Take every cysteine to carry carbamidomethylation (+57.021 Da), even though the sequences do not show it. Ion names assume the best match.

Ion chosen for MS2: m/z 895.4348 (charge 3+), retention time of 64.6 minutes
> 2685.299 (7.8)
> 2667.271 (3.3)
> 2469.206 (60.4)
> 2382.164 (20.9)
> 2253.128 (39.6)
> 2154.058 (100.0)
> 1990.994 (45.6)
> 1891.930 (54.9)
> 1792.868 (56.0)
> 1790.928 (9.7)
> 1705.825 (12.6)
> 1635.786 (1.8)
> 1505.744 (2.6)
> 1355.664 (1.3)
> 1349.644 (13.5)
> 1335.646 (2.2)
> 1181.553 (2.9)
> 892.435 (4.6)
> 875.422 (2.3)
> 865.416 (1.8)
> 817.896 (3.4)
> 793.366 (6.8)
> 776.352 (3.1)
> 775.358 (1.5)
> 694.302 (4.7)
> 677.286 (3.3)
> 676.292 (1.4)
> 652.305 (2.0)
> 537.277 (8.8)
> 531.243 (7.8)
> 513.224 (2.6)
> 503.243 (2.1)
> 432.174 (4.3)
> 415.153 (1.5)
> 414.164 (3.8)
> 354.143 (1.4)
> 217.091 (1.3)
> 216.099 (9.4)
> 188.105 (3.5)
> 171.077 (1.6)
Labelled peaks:
188.105  a2
216.099  b2
414.164  b4-H2O
432.174  b4
503.243  a5
513.224  b5-H2O
531.243  b5
537.277  y4
652.305  y5
676.292  b6-H2O
677.286  b6-NH3
694.302  b6
775.358  b7-H2O
776.352  b7-NH3
793.366  b7
817.896  y15++
865.416  y7
875.422  b8-NH3
892.435  b8
1181.553  y11
1335.646  b12
1349.644  y13
1505.744  y14
1705.825  y16
1792.868  y17
1891.930  y18
1990.994  y19
2154.058  y20
2253.128  y21
2382.164  y22
2469.206  y23
Proposed peptides:
* NTSEVYVVSAERPAGSTANVDFTNR | 0.99
Modifications: none
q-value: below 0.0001
Precursor neutral mass: 2683.283 Da
Residues whose order the peaks leave open: N1-T2, P13-A14, G15-A18, N19-V20, F22-R25

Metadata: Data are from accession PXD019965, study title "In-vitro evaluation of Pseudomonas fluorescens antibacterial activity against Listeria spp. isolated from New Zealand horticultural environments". The sample was obtained from Pseudomonas fluorescens. Sample conditions: material: cells; medium: BHI broth; time: 24 h growth; extract: whole-cell lysate, tryptic digest. The peptides come from proteins digested with trypsin. Acquisition instrument: TripleTOF 6600.